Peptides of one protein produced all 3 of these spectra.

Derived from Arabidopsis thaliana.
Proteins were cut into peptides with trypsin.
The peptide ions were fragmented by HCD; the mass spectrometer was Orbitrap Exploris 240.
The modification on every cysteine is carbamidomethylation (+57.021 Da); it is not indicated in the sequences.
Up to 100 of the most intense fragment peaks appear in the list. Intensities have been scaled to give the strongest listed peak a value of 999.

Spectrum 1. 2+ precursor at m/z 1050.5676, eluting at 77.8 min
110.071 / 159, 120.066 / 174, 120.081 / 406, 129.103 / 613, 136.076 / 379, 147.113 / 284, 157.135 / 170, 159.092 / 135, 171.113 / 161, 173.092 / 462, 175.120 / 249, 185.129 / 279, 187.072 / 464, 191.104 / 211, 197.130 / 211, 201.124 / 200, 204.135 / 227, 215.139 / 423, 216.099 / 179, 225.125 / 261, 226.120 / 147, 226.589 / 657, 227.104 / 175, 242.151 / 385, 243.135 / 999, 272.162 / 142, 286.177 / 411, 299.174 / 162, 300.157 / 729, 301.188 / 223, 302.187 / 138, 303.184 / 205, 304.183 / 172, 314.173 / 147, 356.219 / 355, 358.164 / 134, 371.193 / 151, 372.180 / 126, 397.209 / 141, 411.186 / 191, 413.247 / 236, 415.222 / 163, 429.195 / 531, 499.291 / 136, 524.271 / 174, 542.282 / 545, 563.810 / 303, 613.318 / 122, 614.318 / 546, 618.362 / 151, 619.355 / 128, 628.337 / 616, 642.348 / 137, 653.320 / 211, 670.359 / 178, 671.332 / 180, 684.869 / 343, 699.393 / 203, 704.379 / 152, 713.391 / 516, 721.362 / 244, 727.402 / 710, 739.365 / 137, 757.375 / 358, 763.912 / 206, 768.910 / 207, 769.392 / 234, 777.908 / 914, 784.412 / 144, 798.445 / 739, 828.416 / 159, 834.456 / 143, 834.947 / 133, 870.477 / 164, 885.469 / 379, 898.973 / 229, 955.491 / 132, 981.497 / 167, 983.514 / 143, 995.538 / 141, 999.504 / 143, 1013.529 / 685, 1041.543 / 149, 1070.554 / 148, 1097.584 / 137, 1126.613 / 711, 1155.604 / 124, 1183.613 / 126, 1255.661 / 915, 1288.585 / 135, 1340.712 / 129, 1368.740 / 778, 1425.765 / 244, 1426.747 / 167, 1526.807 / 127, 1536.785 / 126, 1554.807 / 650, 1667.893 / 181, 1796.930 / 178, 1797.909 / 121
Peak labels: {"120.066": "y1", "191.104": "y2", "304.183": "y3", "499.291": "b4", "614.318": "b5", "727.402": "b6", "798.445": "b7", "885.469": "b8", "1013.529": "b9", "1126.613": "b10", "563.810": "b10++", "1255.661": "b11", "628.337": "b11++", "1368.740": "b12", "684.869": "b12++", "1425.765": "b13", "713.391": "b13++", "1554.807": "b14", "777.908": "b14++", "1667.893": "b15", "834.456": "b15++", "1796.930": "b16", "898.973": "b16++", "173.092": "y2-H2O", "286.177": "y3-H2O", "415.222": "y4-H2O", "1070.554": "y10-NH3", "704.379": "b13-H2O++", "1536.785": "b14-H2O", "768.910": "b14-H2O++", "769.392": "b14-NH3++", "1526.807": "a14", "1041.543": "precursor-H2O++", "157.135": "internal IA-CO", "171.113": "internal LG", "185.129": "internal IA", "187.072": "internal GE", "215.139": "internal LE-CO", "216.099": "internal SQ", "225.125": "internal LE-H2O", "242.151": "internal QL", "243.135": "internal LE", "272.162": "internal IAS", "300.157": "internal DIA", "314.173": "internal Q(+0.98)LA", "356.219": "internal LEL", "358.164": "internal LED", "371.193": "internal QLE", "372.180": "internal EIQ(+0.98)"}
Match: KQLEDIASQLELGEIQ(+0.98)LAT (0.95) or KQLEDIASQLELGEIQLAT selected as M+1 (0.05)
A deamidated peptide is hard to tell from a heavier isotope of the unmodified one.

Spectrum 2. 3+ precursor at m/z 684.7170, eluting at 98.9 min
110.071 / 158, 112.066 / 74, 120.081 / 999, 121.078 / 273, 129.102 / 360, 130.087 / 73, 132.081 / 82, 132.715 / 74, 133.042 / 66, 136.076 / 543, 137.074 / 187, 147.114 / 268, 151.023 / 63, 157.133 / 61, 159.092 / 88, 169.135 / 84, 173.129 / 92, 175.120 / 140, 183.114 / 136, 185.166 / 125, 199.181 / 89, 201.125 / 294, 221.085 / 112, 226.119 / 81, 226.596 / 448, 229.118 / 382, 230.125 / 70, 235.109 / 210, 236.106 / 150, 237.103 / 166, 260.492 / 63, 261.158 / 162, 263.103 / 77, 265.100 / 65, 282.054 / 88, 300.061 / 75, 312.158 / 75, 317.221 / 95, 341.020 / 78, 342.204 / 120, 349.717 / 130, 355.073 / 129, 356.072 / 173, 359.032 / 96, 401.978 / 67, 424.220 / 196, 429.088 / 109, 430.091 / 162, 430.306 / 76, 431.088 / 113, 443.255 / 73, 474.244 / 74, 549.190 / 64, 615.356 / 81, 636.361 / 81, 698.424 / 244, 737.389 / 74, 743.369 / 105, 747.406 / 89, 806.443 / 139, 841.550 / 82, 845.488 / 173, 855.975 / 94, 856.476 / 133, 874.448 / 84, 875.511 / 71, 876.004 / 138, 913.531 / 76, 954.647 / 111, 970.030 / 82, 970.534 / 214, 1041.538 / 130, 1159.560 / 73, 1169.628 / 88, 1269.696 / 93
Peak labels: {"147.114": "y1", "261.158": "y2", "424.220": "y3", "1041.538": "y8", "1169.628": "y9", "806.443": "y13++", "855.975": "y14++", "970.030": "y16++", "229.118": "b2", "342.204": "b3", "129.102": "y1-H2O", "130.087": "y1-NH3", "747.406": "y6-H2O", "201.125": "a2", "443.255": "internal IVTE", "120.081": "imm. F", "136.076": "imm. Y", "856.476": "y14++ isotope"}
Match: IN(+0.98)IVTEIVKEFELVYNK (0.99)

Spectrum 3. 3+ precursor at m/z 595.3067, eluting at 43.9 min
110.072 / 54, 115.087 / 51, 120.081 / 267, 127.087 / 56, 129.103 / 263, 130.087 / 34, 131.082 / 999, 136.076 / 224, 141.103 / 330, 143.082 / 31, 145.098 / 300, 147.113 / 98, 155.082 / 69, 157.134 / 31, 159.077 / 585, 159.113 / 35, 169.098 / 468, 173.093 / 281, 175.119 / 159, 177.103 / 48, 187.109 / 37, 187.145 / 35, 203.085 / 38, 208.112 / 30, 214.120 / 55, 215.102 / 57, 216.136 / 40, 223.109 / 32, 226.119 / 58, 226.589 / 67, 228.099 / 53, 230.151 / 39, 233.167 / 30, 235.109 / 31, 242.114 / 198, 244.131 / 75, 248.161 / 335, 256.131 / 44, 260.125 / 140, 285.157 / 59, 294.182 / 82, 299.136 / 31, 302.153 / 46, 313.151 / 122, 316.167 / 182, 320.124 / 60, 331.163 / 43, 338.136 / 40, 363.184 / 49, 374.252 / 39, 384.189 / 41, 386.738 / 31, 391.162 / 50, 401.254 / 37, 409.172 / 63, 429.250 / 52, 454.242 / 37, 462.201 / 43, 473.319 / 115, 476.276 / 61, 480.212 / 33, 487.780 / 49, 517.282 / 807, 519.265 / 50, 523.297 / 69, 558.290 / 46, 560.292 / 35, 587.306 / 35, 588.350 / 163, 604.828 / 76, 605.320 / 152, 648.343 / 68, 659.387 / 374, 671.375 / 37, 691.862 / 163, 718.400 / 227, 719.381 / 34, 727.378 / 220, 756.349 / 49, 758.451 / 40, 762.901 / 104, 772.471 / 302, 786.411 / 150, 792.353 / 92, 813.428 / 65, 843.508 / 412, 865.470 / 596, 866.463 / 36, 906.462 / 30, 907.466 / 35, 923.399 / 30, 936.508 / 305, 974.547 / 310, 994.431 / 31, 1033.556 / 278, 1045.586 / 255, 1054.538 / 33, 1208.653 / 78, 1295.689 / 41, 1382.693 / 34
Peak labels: {"175.119": "y1", "374.252": "y3", "473.319": "y4", "588.350": "y5", "659.387": "y6", "772.471": "y7", "386.738": "y7++", "843.508": "y8", "974.547": "y9", "487.780": "y9++", "1045.586": "y10", "523.297": "y10++", "1208.653": "y11", "604.828": "y11++", "1295.689": "y12", "648.343": "y12++", "691.862": "y13++", "727.378": "y14++", "762.901": "y15++", "813.428": "y16++", "159.077": "b2", "260.125": "b3", "331.163": "b4", "242.114": "b3-H2O", "313.151": "b4-H2O", "384.189": "b5-H2O", "792.353": "b9-H2O", "923.399": "b10-H2O", "994.431": "b11-H2O", "131.082": "a2", "115.087": "internal AA-CO", "143.082": "internal AA", "145.098": "internal AT-CO", "155.082": "internal AT-H2O", "173.093": "internal AT", "187.109": "internal DV-CO", "203.085": "internal AM", "215.102": "internal DV", "226.119": "internal ATA-H2O", "235.109": "internal YA", "244.131": "internal ATA", "320.124": "internal SSY-H2O", "338.136": "internal SSY", "409.172": "internal ASSY", "136.076": "imm. Y"}
Match: SATAASSYAMALADVAKR (0.99)

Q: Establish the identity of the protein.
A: ATP synthase subunit delta, chloroplastic (ATPD, Q9SSS9).

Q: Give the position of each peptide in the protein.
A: SATAASSYAMALADVAKR (48-65), INIVTEIVKEFELVYNK (132-148), KQLEDIASQLELGEIQLAT (216-234).

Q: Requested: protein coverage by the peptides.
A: 54 of 234 amino acid residues (23%).